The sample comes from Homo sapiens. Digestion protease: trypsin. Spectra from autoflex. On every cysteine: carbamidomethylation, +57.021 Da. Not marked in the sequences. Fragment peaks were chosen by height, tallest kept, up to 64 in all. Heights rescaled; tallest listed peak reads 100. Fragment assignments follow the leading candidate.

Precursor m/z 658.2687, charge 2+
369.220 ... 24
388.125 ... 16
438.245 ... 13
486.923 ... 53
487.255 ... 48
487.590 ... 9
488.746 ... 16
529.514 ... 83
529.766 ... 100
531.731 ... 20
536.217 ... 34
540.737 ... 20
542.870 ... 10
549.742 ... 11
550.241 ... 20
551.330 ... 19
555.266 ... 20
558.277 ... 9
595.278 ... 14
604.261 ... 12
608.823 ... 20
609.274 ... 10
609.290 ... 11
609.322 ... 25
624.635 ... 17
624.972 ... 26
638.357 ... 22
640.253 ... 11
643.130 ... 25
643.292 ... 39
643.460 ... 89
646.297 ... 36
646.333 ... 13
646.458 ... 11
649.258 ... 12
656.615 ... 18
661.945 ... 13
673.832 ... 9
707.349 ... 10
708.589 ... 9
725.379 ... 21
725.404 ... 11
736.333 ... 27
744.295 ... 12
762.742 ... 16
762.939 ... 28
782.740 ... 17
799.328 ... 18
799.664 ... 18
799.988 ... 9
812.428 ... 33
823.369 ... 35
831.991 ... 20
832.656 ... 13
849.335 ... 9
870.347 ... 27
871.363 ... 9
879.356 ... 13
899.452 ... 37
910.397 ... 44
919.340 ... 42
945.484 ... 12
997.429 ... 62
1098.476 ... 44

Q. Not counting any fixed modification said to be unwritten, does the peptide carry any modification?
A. Yes, phosphorylation on S9.

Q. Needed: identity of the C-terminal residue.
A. R, arginine.

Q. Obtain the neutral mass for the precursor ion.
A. That works out to 1314.523 Da: (m/z − 1.00728) × 2.

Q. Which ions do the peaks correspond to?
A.
mz,ion
369.220,y3
388.125,b4-H2O
438.245,y4-H3PO4
536.217,y4
540.737,y10-H2O++
549.742,y10++
551.330,y5-H3PO4
609.274,precursor-H3PO4++
638.357,y6-H3PO4
649.258,precursor-H2O++
736.333,y6
812.428,y8-H3PO4
823.369,y7
849.335,b9-H3PO4
899.452,y9-H3PO4
910.397,y8
997.429,y9
1098.476,y10

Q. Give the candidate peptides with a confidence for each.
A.
#1 GCTSSSSLS[Phospho]PPR | 99%

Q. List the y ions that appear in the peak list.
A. y3, y4, y6, y7, y8, y9 and y10.

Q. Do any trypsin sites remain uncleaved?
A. None.